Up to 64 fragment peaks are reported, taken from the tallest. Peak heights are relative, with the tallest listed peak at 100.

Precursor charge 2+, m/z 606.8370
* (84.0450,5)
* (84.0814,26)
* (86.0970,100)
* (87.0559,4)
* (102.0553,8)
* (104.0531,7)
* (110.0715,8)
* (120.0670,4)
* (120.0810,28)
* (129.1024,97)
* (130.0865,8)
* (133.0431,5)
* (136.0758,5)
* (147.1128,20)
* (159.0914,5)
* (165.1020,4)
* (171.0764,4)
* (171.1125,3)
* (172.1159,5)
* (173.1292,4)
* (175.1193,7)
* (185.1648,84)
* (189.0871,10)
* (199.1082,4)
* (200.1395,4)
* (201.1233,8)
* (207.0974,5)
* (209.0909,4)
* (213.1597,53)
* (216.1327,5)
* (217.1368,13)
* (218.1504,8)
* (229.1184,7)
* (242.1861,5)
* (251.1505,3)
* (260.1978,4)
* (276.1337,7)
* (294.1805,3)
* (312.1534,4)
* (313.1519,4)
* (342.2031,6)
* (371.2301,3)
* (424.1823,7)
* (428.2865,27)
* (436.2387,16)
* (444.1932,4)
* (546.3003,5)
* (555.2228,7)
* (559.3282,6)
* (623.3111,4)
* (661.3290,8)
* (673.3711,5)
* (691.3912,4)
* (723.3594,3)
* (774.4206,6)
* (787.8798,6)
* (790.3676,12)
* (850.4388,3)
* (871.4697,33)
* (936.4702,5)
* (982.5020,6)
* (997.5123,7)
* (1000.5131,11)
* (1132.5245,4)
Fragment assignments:
imm. E-H2O: 84.0450
imm. K-NH3: 84.0814
imm. L/I: 86.0970
imm. N: 87.0559
imm. E: 102.0553
imm. M: 104.0531
y1-H2O: 129.1024
y1-NH3: 130.0865
y1: 147.1128
int(PT-CO): 171.1125
a2: 185.1648
int(PT): 199.1082
y2-H2O: 200.1395
y2-NH3: 201.1233
b2: 213.1597
y2: 218.1504
int(VE): 229.1184
int(PTN): 313.1519
b3: 342.2031
y4: 428.2865
y8(2+): 436.2387
int(PTNM): 444.1932
y5: 559.3282
y6: 673.3711
y7: 774.4206
y8: 871.4697
y9-H2O: 982.5020
y9: 1000.5131
Possible sequences:
#1 IVEPTNMPIAK (prob. 99%)
Chemical formula: C54H93N13O16S
Share of listed intensity explained: 72%
Backbone bonds with an ion: 8 of 10
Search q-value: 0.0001
Organism: Nematostella vectensis
Order taken from the database: I1-V2, P8-I9

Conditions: Organism: Nematostella vectensis. The protease here was trypsin. Setup: Q Exactive, HCD.